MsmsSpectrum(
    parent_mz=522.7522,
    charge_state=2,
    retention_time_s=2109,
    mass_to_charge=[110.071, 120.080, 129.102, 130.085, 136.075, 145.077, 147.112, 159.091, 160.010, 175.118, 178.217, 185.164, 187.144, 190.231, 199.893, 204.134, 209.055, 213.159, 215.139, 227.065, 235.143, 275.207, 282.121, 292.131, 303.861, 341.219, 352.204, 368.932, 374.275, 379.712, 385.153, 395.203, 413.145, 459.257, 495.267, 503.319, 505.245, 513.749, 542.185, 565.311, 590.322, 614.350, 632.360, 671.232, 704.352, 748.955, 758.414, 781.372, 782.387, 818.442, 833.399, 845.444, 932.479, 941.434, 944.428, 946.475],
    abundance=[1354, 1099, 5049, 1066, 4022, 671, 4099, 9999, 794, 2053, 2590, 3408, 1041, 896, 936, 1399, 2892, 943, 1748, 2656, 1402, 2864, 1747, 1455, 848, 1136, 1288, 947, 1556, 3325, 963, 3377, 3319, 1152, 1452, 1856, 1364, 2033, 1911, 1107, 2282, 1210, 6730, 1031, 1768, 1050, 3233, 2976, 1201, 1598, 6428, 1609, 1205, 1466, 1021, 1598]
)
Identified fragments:
mz,ion
147.112,y1 +K
275.207,y2 +K
374.275,y3 +V
503.319,y4 +E
632.360,y5 +E
818.442,y6 +W
227.065,b2 +EN[Ammonia-loss]
413.145,b3 +W
542.185,b4 +E
671.232,b5 +E
129.102,y1-H2O
130.085,y1-NH3
614.350,y5-H2O
209.055,b2-H2O
385.153,a3
513.749,precursor-H2O++
159.091,immonium W
Top candidate: EN[Ammonia-loss]WEEVKK
Match probability: 0.70

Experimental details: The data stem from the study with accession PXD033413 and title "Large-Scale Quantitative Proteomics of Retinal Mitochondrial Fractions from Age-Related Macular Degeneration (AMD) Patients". This one is from Homo sapiens. Experimental condition: material: retinal pigment epithelium, organelle-enriched fraction; clinical group: early AMD (Minnesota Grading System stage 2). The enzyme used for digestion was trypsin. Instrument used: Orbitrap Fusion Lumos.